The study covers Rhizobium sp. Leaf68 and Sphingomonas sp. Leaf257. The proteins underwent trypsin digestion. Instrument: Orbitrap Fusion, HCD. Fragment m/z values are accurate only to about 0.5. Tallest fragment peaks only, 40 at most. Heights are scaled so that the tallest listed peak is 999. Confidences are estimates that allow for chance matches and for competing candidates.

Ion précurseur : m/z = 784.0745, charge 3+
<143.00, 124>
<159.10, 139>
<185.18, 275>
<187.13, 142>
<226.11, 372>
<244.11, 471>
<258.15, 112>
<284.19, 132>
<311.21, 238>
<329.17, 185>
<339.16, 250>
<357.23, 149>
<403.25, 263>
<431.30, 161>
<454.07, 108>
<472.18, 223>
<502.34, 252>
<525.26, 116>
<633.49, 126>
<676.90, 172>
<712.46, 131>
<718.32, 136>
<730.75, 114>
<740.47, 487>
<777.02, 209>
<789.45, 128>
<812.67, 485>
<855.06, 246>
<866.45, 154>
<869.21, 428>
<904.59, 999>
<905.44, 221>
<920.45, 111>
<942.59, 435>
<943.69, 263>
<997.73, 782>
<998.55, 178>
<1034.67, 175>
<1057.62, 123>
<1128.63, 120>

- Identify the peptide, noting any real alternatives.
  {"AATLWALAEASHADPETIVGQAK": 0.99}

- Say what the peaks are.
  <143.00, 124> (b2)
<159.10, 139> (Imm-W)
<185.18, 275> (?)
<187.13, 142> (?)
<226.11, 372> (b3-H2O)
<244.11, 471> (b3)
<258.15, 112> (?)
<284.19, 132> (?)
<311.21, 238> (?)
<329.17, 185> (y3-NH3 or a4)
<339.16, 250> (b4-H2O)
<357.23, 149> (b4)
<403.25, 263> (y4)
<431.30, 161> (?)
<454.07, 108> (?)
<472.18, 223> (?)
<502.34, 252> (y5)
<525.26, 116> (b5-H2O)
<633.49, 126> (y12++)
<676.90, 172> (y13++)
<712.46, 131> (y14++)
<718.32, 136> (?)
<730.75, 114> (?)
<740.47, 487> (?)
<777.02, 209> (y15++)
<789.45, 128> (?)
<812.67, 485> (y16++)
<855.06, 246> (?)
<866.45, 154> (?)
<869.21, 428> (y17++)
<904.59, 999> (y18++)
<905.44, 221> (?)
<920.45, 111> (?)
<942.59, 435> (y9)
<943.69, 263> (y9 isotope)
<997.73, 782> (y19++)
<998.55, 178> (?)
<1034.67, 175> (?)
<1057.62, 123> (y10)
<1128.63, 120> (y11)

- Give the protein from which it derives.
  TIGR01244 family phosphatase (HKX05_19350, A0A7Y7QZ69, Sphingomonas sanguinis), residues 100 to 122.

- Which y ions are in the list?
  y4, y5, y9, y10, y11, y12, y13, y14, y15, y16, y17, y18 and y19.

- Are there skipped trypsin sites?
  Count: 0.

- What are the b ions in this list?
  b2, b3 and b4.